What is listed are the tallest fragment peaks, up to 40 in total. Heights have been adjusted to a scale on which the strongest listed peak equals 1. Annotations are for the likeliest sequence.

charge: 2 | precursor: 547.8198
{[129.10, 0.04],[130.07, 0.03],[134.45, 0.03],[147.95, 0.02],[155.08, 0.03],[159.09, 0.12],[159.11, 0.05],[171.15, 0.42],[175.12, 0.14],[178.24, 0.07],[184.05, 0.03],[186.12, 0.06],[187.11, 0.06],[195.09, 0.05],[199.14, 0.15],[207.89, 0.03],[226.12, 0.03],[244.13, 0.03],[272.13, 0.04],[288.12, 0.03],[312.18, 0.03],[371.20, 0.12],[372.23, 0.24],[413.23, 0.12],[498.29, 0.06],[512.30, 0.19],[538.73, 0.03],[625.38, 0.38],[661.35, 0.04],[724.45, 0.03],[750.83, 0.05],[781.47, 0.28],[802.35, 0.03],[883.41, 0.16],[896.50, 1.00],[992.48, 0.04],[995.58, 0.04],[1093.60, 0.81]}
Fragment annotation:
- 175.12: y1 +R
- 312.18: y2 +H
- 413.23: y3 +T
- 512.30: y4 +V
- 625.38: y5 +L
- 724.45: y6 +V
- 781.47: y7 +G
- 896.50: y8 +D
- 995.58: y9 +V
- 498.29: y9^2
- 199.14: b2 +VV
- 371.20: b4 +DG
- 171.15: a2
- 272.13: internal VDG
Matches:
1) VVDGVLVTHR - 99%
Formula: C48H83N15O14; Monoisotopic mass: 1093.6244 Da; Precursor mass error: +0.6 ppm; Explained intensity: 59%; Bonds covered: 9 of 9; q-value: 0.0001; Order not fixed by the main ion series: none

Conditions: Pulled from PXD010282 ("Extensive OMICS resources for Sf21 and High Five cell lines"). Species in the dataset: Spodoptera frugiperda and Trichoplusia ni. Recorded for this sample: strain: High Five; material: cells; extract: tryptic peptides, high pH reversed-phase prefractionated; method: MaxQuant Andromeda peak list, HCD FTMS. Proteins were proteolysed with trypsin. Charge deconvolution was applied to those fragments whose charge was readable.